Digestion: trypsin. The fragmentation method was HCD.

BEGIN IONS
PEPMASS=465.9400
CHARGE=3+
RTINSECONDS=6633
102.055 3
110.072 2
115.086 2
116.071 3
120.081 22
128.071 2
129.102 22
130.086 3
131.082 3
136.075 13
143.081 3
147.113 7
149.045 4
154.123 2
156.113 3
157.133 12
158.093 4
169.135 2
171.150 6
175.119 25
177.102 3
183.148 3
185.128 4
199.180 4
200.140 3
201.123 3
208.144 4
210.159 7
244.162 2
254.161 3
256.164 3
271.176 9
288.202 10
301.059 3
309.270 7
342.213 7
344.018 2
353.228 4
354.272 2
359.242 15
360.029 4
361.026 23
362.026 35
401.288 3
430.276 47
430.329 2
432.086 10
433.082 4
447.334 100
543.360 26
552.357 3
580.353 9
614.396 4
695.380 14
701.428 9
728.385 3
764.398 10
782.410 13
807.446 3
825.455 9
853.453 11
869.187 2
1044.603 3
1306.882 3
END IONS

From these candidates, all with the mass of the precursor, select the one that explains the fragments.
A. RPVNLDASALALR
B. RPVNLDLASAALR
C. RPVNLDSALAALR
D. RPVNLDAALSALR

C, peptide RPVNLDSALAALR. Matched b and y ions: 10 for A, 9 for B, 13 for C and 8 for D.

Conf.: 99%
Fragment matches: {"y(1)-NH3": 158.09, "y(1)": 175.12, "b(2)": 254.16, "int(ALA)": 256.16, "y(2)-NH3": 271.18, "y(2)": 288.20, "y(3)-NH3": 342.21, "b(3)": 353.23, "y(3)": 359.24, "y(4)": 430.28, "y(5)": 543.36, "a(5)": 552.36, "b(5)": 580.35, "y(6)": 614.40, "b(6)": 695.38, "y(7)": 701.43, "b(7)-H2O": 764.40, "b(7)": 782.41, "a(8)": 825.46, "b(8)": 853.45}